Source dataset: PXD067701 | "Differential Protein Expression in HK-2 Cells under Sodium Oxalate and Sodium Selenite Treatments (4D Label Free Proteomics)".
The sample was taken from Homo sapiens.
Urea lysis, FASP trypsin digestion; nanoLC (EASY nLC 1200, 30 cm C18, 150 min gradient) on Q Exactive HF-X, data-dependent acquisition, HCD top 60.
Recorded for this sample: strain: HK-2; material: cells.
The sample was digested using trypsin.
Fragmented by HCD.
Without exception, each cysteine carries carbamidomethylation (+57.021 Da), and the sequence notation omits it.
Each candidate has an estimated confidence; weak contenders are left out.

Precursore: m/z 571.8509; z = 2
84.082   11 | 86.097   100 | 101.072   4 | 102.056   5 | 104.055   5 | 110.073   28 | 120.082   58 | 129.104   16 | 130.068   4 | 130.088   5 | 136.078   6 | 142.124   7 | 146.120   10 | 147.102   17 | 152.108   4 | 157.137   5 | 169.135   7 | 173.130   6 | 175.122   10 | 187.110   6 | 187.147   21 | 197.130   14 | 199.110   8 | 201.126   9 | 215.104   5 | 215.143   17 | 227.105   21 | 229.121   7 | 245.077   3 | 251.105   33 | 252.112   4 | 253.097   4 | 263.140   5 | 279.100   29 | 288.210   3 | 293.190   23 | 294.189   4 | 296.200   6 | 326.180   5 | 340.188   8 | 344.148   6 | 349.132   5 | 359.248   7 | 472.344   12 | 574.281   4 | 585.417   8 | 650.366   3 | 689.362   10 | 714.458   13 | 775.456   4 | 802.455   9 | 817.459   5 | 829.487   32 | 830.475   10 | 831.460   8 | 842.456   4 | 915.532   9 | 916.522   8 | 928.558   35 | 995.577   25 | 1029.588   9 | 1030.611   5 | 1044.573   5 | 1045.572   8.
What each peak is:
  175.12 y1
  288.21 y2
  359.25 y3
  585.42 y5
  714.46 y6
  829.49 y7
  928.56 y8
  215.14 b2
  197.13 b2-H2O
  296.20 b3-H2O
  187.15 a2
  344.15 int VDE
  86.10 L/I immonium
  102.06 E immonium
Leading candidate: LTVDELLAIR (prob. 0.99)
Molecular formula: C51H91N13O16 | Theoretical neutral mass: 1141.6707 Da | Matched intensity: 35% | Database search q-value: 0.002 | Protein: Lysosome-associated membrane glycoprotein 2 (LAMP2, P13473) | Position in protein: 135-144 | Organism: Homo sapiens | Measured neutral mass: 1141.687 Da | Specificity: one end was not made by the enzyme | Order taken from the database: L1-T2